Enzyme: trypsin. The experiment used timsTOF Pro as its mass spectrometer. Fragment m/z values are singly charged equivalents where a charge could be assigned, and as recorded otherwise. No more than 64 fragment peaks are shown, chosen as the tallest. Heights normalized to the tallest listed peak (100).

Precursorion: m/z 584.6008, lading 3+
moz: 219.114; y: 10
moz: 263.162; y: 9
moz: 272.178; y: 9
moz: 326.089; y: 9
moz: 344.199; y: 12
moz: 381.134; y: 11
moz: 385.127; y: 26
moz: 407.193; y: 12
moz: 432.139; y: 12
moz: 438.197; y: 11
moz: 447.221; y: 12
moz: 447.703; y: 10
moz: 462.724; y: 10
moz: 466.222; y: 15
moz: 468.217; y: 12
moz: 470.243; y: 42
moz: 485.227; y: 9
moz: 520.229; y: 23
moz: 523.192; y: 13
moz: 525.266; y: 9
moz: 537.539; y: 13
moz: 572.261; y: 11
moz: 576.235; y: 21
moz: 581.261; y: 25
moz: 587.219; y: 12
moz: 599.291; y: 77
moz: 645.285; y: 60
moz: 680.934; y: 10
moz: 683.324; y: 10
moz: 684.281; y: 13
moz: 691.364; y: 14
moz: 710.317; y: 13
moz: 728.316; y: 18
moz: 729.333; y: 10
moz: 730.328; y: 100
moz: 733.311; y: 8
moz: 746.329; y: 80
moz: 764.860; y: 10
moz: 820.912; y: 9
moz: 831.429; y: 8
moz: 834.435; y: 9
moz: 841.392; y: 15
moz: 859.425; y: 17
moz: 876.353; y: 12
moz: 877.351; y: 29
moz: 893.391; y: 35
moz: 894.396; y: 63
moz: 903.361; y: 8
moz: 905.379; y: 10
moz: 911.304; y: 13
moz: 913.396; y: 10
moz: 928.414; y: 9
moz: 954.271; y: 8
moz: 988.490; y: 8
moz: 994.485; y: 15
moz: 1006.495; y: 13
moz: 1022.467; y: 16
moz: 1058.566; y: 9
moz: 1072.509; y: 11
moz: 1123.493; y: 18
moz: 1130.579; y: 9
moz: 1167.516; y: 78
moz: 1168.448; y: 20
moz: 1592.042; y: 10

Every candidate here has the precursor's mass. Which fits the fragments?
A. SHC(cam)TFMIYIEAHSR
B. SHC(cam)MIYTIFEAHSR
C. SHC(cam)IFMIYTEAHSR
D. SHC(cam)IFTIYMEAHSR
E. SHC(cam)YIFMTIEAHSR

Candidate D.

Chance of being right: 0.99
Peak labels: b3 = 385.13, y7-H2O(2+) = 438.20, y4 = 470.24, y5 = 599.29, b5 = 645.29, b6-H2O = 728.32, y6 = 730.33, b6 = 746.33, b7-H2O = 841.39, b7 = 859.43, y7-NH3 = 876.35, y7 = 893.39, a8 = 994.49, y8 = 1006.50, b8 = 1022.47